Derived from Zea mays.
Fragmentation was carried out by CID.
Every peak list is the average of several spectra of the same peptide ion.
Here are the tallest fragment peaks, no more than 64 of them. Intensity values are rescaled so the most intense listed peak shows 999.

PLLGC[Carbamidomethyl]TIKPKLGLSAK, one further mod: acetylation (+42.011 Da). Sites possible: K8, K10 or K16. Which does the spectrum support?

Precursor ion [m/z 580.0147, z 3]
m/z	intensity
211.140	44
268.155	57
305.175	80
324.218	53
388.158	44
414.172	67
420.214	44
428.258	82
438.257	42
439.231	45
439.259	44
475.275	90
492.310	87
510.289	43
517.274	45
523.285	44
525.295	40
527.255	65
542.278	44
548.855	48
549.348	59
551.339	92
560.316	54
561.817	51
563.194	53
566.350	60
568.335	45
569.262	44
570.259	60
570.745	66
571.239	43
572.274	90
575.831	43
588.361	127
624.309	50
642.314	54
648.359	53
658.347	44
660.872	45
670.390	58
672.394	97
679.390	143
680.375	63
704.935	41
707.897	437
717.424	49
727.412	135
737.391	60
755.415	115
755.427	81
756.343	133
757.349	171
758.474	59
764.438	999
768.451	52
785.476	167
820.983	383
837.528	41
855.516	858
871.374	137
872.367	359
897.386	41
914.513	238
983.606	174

The evidence from y_8++ at 428.258, y_7+ at 758.474 and y_8+ at 855.516 fits K10 and not K8. Evidence: y_3+ at 305.175, y_5+ at 475.275 and y_6+ at 588.361. Fits K10. Does not fit K16. The peptide is PLLGC[Carbamidomethyl]TIKPK[Acetyl]LGLSAK; the site is K10.

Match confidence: 0.99
Fragment ions: 764.438 = y_14++, 855.516 = y_8+, 707.897 = y_13++, 820.983 = y_15++, 983.606 = y_9+, 679.390 = y_12++, 727.412 = a_7+, 588.361 = y_6+, 755.415 = b_7+, 551.339 = int PK[Acetyl]LGL, 475.275 = y_5+, 492.310 = y_9++, 428.258 = y_8++, 755.427 = y_14-H2O++, 305.175 = y_3+, 737.391 = b_7-H2O+, 549.348 = y_10++ 13C, 758.474 = y_7+, 670.390 = y_12-H2O++, 642.314 = b_6+, 324.218 = b_3+, 624.309 = b_6-H2O+, 717.424 = b_13++, 548.855 = y_10++, 660.872 = b_12++, 211.140 = b_2+, 575.831 = b_10++, 837.528 = y_8-H2O+